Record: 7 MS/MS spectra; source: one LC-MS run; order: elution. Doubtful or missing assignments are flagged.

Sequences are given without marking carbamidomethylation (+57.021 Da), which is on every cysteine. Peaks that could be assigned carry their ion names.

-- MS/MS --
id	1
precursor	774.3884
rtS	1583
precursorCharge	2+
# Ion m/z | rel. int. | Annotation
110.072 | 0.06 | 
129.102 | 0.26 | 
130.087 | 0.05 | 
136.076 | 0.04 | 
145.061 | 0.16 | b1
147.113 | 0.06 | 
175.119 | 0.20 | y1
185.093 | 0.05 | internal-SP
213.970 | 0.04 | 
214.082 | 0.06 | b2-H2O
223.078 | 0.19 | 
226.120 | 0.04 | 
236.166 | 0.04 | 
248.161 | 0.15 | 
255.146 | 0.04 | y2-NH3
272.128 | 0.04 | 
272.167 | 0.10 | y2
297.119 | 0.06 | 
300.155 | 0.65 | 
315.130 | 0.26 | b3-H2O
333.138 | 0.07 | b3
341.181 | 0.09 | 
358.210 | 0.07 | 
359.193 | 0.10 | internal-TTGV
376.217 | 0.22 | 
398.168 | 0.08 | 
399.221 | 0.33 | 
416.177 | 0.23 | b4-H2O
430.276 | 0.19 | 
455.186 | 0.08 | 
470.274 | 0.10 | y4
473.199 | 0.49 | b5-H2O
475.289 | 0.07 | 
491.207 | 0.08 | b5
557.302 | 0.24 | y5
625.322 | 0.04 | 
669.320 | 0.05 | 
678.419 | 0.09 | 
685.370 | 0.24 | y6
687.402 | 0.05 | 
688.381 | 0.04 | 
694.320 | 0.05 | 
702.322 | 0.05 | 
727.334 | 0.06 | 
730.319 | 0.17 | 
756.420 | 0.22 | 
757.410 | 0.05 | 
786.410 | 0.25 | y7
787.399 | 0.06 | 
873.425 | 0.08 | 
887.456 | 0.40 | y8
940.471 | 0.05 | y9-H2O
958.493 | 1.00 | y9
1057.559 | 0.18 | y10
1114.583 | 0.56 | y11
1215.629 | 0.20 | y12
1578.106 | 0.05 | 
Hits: {"[Carbamyl]-TSTTGVATTQSPTPR": "99%"}
From protein: LIM domain only protein 7 (LMO7, Q8WWI1); Stretches of unproven order: S2-T3, P12-T13

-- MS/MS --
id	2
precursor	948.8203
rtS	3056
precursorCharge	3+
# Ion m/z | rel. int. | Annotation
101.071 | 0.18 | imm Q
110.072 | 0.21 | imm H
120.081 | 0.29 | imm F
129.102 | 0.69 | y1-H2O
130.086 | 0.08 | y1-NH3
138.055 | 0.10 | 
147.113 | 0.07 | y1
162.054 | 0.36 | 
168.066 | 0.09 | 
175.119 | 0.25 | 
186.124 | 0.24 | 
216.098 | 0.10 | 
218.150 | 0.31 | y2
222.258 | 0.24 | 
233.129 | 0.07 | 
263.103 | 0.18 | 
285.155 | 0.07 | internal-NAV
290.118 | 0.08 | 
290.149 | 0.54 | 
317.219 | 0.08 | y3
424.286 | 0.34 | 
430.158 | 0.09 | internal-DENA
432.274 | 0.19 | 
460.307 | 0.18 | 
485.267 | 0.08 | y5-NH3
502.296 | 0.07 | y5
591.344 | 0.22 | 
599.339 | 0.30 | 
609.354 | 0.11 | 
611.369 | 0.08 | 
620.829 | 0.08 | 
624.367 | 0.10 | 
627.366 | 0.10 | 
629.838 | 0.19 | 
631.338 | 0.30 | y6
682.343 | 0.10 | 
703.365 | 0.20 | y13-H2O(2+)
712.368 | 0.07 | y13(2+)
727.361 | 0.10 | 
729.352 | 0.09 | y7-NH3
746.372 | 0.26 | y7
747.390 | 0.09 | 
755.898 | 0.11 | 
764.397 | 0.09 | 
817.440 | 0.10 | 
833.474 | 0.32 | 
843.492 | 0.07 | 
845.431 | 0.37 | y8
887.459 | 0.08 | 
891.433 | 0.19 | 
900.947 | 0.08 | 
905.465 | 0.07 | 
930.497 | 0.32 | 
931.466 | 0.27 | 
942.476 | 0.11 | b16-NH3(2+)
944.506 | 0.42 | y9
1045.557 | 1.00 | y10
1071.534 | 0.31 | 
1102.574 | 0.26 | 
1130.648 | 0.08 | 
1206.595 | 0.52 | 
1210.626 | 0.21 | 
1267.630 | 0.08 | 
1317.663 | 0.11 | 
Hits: {"[Carbamyl]-KPIHHFLGISTFSQYTVVDENAVAK": "85%", "K[Carbamyl]PIHHFLGISTFSQYTVVDENAVAK": "5%"}
The peaks do not settle the modification site.
From protein: Alcohol dehydrogenase 1A (ADH1A, P07327); Stretches of unproven order: K1-F12, S13-Y15, N21-A22

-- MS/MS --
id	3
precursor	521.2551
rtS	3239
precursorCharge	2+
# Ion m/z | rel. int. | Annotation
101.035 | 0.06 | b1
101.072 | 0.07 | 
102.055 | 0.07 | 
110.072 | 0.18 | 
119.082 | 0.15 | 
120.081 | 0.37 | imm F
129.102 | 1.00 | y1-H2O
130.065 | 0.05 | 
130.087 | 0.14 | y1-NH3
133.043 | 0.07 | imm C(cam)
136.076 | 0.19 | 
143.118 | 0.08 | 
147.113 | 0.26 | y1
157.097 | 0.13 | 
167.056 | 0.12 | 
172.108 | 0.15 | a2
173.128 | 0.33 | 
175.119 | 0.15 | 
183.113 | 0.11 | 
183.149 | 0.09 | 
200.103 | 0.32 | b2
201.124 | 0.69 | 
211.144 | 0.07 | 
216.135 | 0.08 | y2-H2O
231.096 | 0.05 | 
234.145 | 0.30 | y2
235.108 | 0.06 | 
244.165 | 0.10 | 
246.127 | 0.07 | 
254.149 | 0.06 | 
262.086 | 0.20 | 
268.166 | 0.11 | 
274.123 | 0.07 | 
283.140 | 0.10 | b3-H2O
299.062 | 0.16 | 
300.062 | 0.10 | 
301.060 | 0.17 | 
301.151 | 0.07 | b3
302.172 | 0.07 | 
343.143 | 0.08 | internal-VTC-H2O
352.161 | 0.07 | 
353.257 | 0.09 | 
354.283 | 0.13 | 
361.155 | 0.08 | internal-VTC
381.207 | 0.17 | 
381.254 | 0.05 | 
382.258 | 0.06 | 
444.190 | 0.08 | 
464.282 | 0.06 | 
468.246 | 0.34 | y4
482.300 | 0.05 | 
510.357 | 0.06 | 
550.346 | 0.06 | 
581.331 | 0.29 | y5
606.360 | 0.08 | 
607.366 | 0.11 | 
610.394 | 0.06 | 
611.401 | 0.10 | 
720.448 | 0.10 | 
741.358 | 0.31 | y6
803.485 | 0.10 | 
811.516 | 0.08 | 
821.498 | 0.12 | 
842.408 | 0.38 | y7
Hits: {"[Carbamyl]-GVTCLSFSK": "99%"}
From protein: WD40 repeat-containing protein SMU1 (SMU1, Q2TAY7); Stretches of unproven order: S6-F7

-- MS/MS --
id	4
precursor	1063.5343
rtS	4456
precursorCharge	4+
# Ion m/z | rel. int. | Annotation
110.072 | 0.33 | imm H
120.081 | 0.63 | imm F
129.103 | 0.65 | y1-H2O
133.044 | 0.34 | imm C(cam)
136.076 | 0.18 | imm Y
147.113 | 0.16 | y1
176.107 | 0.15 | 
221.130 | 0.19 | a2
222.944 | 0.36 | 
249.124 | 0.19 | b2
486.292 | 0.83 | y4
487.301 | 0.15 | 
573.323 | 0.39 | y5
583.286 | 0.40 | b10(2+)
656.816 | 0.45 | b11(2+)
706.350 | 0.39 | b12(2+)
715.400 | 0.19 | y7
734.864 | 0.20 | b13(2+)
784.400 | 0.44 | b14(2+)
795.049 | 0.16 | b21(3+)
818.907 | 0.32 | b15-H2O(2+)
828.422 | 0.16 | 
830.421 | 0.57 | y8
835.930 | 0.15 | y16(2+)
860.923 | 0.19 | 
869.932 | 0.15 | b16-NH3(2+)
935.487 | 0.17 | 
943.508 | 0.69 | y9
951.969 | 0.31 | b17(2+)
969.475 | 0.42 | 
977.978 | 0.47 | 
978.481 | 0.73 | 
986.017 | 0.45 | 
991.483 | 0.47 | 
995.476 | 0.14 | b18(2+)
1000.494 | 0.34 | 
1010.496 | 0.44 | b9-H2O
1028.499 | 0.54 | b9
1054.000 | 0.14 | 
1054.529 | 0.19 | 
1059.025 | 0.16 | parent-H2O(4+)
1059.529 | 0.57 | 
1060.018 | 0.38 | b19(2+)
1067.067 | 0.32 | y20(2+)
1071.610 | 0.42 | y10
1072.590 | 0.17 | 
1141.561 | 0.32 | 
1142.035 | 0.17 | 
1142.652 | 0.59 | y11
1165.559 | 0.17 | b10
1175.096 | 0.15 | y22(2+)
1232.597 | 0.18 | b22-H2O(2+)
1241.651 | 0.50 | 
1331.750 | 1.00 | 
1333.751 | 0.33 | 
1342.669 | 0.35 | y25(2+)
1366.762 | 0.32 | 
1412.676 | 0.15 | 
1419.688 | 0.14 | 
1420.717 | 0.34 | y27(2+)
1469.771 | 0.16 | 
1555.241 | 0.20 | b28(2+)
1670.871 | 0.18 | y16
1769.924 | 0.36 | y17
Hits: {"FTCSGKPIHHFVGVSTFSQ[Deamidated]YTVVDENAVAKIDAASPLEK": "80%", "FTCSGKPIHHFVGVSTFSQYTVVDEN[Deamidated]AVAKIDAASPLEK": "20%"}
The peaks do not settle the modification site.
From protein: Alcohol dehydrogenase 1C (ADH1C, P00326)

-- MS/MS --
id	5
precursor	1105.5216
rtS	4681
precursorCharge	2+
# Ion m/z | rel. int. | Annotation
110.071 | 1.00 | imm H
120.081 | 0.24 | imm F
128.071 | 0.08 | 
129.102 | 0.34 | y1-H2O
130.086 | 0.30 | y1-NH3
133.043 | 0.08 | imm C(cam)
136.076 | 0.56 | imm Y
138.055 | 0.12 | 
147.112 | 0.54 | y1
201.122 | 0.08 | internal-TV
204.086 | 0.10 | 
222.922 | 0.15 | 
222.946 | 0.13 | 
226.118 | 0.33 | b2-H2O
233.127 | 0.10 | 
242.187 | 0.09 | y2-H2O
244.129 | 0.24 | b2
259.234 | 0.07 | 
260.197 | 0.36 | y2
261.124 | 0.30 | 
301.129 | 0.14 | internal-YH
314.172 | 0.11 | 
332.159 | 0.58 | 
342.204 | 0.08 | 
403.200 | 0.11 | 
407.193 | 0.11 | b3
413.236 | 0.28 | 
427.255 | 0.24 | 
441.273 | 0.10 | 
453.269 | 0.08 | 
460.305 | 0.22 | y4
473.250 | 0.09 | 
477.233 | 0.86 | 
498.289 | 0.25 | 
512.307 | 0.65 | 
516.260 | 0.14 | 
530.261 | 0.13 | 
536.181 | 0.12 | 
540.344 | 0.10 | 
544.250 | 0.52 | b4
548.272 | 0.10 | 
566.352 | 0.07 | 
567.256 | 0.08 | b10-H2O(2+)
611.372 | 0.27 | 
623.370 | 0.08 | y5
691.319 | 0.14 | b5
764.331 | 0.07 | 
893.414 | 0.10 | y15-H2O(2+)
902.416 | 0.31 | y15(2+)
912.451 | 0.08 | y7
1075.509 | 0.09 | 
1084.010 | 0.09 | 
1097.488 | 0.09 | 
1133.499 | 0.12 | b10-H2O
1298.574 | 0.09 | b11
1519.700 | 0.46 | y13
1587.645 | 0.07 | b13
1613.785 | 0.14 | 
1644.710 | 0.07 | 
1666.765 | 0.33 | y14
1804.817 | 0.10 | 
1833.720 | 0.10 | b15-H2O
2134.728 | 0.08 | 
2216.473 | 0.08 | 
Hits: {"[Carbamyl]-SIYHFGNTSTFCEYTVIK": "90%"}
From protein: Alcohol dehydrogenase 6 (ADH6, P28332); Stretches of unproven order: S1-I2, G6-F11, C12-E13, T15-V16

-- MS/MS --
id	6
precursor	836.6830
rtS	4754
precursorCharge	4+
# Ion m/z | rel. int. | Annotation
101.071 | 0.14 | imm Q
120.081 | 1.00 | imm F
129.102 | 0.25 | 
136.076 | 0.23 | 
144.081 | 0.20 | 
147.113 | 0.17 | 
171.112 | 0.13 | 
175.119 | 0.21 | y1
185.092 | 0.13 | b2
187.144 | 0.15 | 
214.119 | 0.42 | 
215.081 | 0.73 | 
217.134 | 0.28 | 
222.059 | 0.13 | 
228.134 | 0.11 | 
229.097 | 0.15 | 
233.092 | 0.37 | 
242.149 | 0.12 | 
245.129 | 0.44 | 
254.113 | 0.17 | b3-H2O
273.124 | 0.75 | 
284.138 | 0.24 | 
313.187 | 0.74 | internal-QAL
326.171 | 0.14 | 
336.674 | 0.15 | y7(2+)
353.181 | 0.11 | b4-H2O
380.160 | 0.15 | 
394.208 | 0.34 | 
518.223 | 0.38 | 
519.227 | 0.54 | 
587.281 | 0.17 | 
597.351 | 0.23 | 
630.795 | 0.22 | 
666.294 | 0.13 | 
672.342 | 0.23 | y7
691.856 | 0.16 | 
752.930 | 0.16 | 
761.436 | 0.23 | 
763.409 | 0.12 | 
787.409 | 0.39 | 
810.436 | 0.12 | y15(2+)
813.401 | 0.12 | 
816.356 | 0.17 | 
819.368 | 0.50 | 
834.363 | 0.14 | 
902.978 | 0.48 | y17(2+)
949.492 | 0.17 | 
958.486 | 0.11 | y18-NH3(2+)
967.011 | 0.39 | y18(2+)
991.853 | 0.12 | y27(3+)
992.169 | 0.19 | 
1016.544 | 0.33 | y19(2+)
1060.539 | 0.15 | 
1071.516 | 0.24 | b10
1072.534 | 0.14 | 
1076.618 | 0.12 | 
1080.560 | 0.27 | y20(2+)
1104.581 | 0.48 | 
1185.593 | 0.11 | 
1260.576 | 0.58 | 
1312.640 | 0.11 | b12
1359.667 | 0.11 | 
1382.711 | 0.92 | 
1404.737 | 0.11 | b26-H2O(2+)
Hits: {"[Acetyl]-AASVEQREGTIQVQGQALFFREALPGSGQAR": "90%"}
From protein: Putative protein-lysine deacylase ABHD14B (ABHD14B, Q96IU4); Stretches of unproven order: A1-A2, S3-V4, E5-T10, G15-Q16, A17-L24, P25-A30

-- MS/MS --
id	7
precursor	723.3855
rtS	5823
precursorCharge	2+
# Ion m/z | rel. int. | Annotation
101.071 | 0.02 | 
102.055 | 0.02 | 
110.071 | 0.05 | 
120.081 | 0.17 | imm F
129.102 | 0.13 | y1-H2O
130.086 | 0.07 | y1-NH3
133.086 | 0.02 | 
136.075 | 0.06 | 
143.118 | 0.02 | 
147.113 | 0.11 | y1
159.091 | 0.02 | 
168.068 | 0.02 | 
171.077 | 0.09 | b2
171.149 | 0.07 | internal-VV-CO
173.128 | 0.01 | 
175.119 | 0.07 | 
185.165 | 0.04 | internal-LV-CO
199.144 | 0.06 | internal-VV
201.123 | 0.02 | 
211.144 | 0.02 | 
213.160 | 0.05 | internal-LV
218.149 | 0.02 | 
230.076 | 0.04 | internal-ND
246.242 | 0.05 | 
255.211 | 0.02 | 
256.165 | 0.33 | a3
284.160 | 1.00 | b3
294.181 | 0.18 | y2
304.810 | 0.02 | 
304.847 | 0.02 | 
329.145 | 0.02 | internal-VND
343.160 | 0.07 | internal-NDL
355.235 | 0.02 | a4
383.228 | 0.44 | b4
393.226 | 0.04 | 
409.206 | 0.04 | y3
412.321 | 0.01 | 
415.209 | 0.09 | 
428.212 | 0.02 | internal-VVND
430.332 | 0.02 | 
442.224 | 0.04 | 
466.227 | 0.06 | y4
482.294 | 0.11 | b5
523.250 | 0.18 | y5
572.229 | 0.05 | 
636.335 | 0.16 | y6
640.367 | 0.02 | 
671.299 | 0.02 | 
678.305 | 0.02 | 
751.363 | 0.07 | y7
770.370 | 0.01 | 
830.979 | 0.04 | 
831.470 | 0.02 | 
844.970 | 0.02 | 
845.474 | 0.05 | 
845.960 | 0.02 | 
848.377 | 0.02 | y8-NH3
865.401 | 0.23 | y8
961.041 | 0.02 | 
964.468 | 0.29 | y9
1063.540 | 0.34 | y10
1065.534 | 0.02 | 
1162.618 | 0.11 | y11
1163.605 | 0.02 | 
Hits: {"[Acetyl]-GALVVVNDLGGDFK": "99%"}
From protein: Peroxisomal multifunctional enzyme type 2 (HSD17B4, P51659); Stretches of unproven order: G1-A2

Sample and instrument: Sample: Homo sapiens. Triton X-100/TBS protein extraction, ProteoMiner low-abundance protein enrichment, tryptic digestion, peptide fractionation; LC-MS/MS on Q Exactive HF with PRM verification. Recorded for this sample: material: liver tissue; method: LC-MS/MS, Q Exactive HF. Proteolysis was carried out with trypsin. The spectra were recorded with HCD fragmentation.